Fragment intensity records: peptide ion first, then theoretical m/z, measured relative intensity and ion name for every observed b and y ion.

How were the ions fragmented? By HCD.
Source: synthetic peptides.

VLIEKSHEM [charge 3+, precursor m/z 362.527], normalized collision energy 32
150.0583 43 = y1, 213.1598 20 = b2, 380.6683 11 = y6²⁺, 416.1598 95 = y3, 437.2104 22 = y7²⁺, 503.1919 59 = y4, 631.2868 60 = y5, 760.3294 100 = y6,
873.4135 23 = y7

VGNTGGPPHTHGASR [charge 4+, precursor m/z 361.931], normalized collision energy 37
157.0972 15 = b2, 175.1190 22 = y1, 262.1510 7 = y2, 264.1379 22 = y5²⁺, 271.1401 3 = b3, 288.1475 4 = y8³⁺, 314.6617 11 = y6²⁺, 320.4984 5 = y9³⁺,
333.1881 8 = y3, 372.1878 9 = b4, 383.1912 30 = y7²⁺, 390.2096 78 = y4, 431.7176 39 = y8²⁺, 480.2439 32 = y9²⁺, 486.2307 2 = b6, 508.7547 8 = y10²⁺,
527.2685 83 = y5, 537.2654 9 = y11²⁺, 628.3162 100 = y6, 765.3751 38 = y7, 862.4278 82 = y8

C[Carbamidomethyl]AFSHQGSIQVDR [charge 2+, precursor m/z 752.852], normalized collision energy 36
175.1190 67 = y1, 232.0750 54 = b2, 290.1459 12 = y2, 379.1435 31 = b3, 389.2143 5 = y3, 517.2729 12 = y4, 520.2676 26 = y9²⁺, 563.7836 12 = y10²⁺,
603.2344 15 = b5, 630.3569 14 = y5, 637.3178 12 = y11²⁺, 717.3890 12 = y6, 731.2930 5 = b6, 774.4105 100 = y7, 875.3464 5 = b8, 902.4690 94 = y8,
1039.5280 46 = y9, 1126.5599 47 = y10, 1273.6284 14 = y11

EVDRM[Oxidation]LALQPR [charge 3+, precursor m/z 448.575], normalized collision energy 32
136.5895 2 = y2²⁺, 175.1190 17 = y1, 229.1183 1 = b2, 257.1608 2 = y4²⁺, 272.1717 35 = y2, 380.6866 1 = b6²⁺, 400.2303 26 = y3, 500.2463 2 = b4,
500.7897 5 = y8²⁺, 513.3143 100 = y4, 558.3032 19 = y9²⁺, 584.3515 41 = y5, 607.8373 3 = y10²⁺, 647.2817 5 = b5, 697.4355 5 = y6, 760.3658 4 = b6,
831.4029 3 = b7, 944.4870 1 = b8

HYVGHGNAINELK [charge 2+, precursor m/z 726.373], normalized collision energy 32
147.1128 18 = y1, 260.1969 26 = y2, 301.1295 100 = b2, 383.1750 13 = b7²⁺, 389.2395 4 = y3, 400.1979 20 = b3, 418.6935 30 = b8²⁺, 457.2194 12 = b4,
475.2356 14 = b9²⁺, 498.2671 3 = y9²⁺, 503.2824 24 = y4, 526.7778 5 = y10²⁺, 532.2570 37 = b10²⁺, 576.3120 9 = y11²⁺, 594.2783 10 = b5, 596.7783 58 = b11²⁺,
616.3665 8 = y5, 651.2997 3 = b6, 653.3204 6 = b12²⁺, 657.8437 21 = y12²⁺, 687.4036 6 = y6, 765.3427 6 = b7, 801.4465 5 = y7, 836.3798 13 = b8,
858.4680 27 = y8, 949.4639 20 = b9, 995.5269 19 = y9, 1052.5483 48 = y10, 1063.5068 9 = b10, 1151.6167 64 = y11, 1192.5494 16 = b11, 1305.6334 8 = b12,
1314.6801 14 = y12

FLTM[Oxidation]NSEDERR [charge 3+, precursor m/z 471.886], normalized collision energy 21
166.1137 1 = y2²⁺, 175.1190 1 = y1, 230.6350 4 = y3²⁺, 261.1598 11 = b2, 288.1484 1 = y4²⁺, 331.2201 1 = y2, 352.6697 1 = y5²⁺, 362.2074 1 = b3,
396.1858 1 = y6²⁺, 453.2072 3 = y7²⁺, 460.2627 1 = y3, 509.2428 1 = b4, 526.7249 6 = y8²⁺, 575.2896 1 = y4, 577.2488 100 = y9²⁺, 633.7908 15 = y10²⁺,
954.3873 1 = b8

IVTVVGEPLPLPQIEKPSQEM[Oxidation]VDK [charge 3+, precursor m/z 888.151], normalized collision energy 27
147.1128 2 = y1, 213.1598 13 = b2, 262.1397 1 = y2, 314.2074 16 = b3, 361.2082 1 = y3, 413.2758 16 = b4, 512.3442 7 = b5, 569.3657 1 = b6,
698.4083 2 = b7, 772.8849 21 = y13²⁺, 877.9533 52 = y15²⁺, 934.4953 4 = y16²⁺, 949.4295 9 = y8, 983.0217 100 = y17²⁺, 1047.5430 13 = y18²⁺, 1076.0537 84 = y19²⁺,
1077.5245 4 = y9, 1125.5879 40 = y20²⁺, 1175.1222 8 = y21²⁺, 1206.5671 3 = y10, 1225.6460 17 = y22²⁺, 1544.7625 12 = y13, 1754.8993 4 = y15

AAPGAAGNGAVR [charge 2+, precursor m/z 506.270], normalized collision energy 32
143.0815 2 = b2, 175.1190 3 = y1, 240.1343 1 = b3, 274.1874 1 = y2, 297.1557 8 = b4, 322.6774 1 = y7²⁺, 345.2245 1 = y3, 358.1959 1 = y8²⁺,
368.1928 2 = b5, 386.7067 1 = y9²⁺, 402.2459 4 = y4, 435.2330 100 = y10²⁺, 439.2299 1 = b6, 470.7516 1 = y11²⁺, 496.2514 1 = b7, 516.2889 3 = y5,
573.3104 18 = y6, 644.3475 16 = y7, 715.3846 13 = y8, 772.4060 30 = y9, 869.4588 7 = y10

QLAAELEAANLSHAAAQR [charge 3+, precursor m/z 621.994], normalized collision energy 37
175.1190 21 = y1, 242.1499 22 = b2, 303.1775 7 = y2, 313.1870 14 = b3, 327.1775 19 = y6²⁺, 370.6935 14 = y7²⁺, 374.2146 14 = y3, 384.2242 1 = b4,
427.2356 8 = y8²⁺, 445.2518 34 = y4, 484.2570 14 = y9²⁺, 513.2667 1 = b5, 516.2889 61 = y5, 519.7756 18 = y10²⁺, 555.2941 25 = y11²⁺, 619.8154 18 = y12²⁺,
653.3478 62 = y6, 676.3575 17 = y13²⁺, 740.3798 100 = y7, 740.8788 7 = y14²⁺, 776.3973 5 = y15²⁺, 811.9159 5 = y16²⁺, 853.4639 32 = y8, 967.5068 45 = y9,
1038.5439 39 = y10, 1109.5811 36 = y11, 1238.6237 20 = y12, 1351.7076 5 = y13

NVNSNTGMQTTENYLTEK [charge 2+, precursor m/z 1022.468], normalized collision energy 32
147.1128 25 = y1, 214.1186 100 = b2, 276.1554 20 = y2, 328.1616 37 = b3, 377.2031 81 = y3, 415.1936 19 = b4, 490.2871 53 = y4, 630.2842 11 = b6,
653.3505 43 = y5, 687.3057 8 = b7, 767.3934 44 = y6, 896.4360 20 = y7, 997.4836 37 = y8, 1098.5314 80 = y9, 1226.5900 60 = y10, 1357.6304 23 = y11,
1414.6519 62 = y12, 1515.6996 38 = y13, 1629.7424 18 = y14, 1716.7745 13 = y15, 1830.8174 9 = y16

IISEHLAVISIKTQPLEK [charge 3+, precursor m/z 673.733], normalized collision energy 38
147.1128 28 = y1, 227.1754 24 = b2, 276.1554 23 = y2, 314.2074 3 = b3, 358.2029 7 = y6²⁺, 389.2395 3 = y3, 422.2504 8 = y7²⁺, 486.2922 100 = y4,
522.3084 7 = y9²⁺, 578.8505 2 = y10²⁺, 580.3090 30 = b5, 614.3508 3 = y5, 663.9032 3 = y12²⁺, 693.3930 24 = b6, 715.3985 38 = y6, 764.4301 35 = b7,
843.4935 30 = y7, 863.4985 32 = b8, 897.0120 4 = y16²⁺, 956.5775 8 = y8, 976.5826 6 = b9, 1043.6095 21 = y9, 1156.6936 14 = y10, 1255.7620 8 = y11,
1326.7991 15 = y12